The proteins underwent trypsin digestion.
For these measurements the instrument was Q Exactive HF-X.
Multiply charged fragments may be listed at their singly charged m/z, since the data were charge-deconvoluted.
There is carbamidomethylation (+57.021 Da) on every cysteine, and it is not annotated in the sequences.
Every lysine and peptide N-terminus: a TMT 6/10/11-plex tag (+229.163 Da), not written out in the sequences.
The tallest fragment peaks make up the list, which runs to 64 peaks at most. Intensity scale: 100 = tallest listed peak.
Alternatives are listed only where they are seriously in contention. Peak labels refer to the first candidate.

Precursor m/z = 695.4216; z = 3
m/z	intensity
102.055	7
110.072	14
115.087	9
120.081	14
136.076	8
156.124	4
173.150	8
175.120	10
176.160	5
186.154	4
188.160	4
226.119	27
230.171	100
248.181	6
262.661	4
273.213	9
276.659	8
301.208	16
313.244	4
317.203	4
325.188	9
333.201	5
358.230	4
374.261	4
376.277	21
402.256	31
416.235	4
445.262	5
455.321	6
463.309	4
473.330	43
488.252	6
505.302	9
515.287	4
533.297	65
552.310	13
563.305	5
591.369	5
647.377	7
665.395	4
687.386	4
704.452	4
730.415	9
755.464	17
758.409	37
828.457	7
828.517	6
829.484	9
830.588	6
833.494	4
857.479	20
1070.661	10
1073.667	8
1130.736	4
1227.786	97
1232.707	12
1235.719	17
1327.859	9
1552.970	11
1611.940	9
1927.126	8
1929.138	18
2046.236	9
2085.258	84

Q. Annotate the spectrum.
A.
376.277 y_1
473.330 y_2
830.588 y_3
1130.736 y_7
1227.786 y_8
301.208 b_1
402.256 b_2
533.297 b_3
758.409 b_5
857.479 b_6
1611.940 b_12
455.321 y_2-H2O
833.494 y_12-NH3^2
515.287 b_3-H2O
273.213 a_1
374.261 a_2
505.302 a_3
730.415 a_5
829.484 a_6
226.119 int(PQ)
325.188 int(PQV)
755.464 int(PGGSVK)
230.171 whole tag

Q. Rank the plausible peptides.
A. ATMPQVPGGSVKPK [firm]